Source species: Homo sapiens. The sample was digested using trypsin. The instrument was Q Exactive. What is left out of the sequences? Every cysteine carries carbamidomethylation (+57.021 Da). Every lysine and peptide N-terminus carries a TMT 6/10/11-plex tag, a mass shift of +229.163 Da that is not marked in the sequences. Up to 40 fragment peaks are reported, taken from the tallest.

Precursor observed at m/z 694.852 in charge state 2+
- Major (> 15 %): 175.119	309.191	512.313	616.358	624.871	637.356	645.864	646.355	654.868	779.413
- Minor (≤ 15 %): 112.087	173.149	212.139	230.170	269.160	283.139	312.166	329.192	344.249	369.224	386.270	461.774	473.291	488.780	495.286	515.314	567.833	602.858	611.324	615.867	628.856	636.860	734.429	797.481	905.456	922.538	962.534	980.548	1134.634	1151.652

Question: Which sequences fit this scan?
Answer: RGS[Phospho]PAPANPGR 0.99

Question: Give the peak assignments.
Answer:
mz,ion
112.09,imm. R-NH3
175.12,y1
230.17,intact tag
283.14,internal PAN
312.17,y3-NH3
329.19,y3
386.27,b1
512.31,b3-H3PO4
611.32,y6
645.86,parent-H3PO4++
779.41,y8
905.46,y10-H3PO4
962.53,b8-H3PO4

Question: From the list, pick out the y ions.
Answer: y1, y3, y6 and y8.

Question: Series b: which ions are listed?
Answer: b1.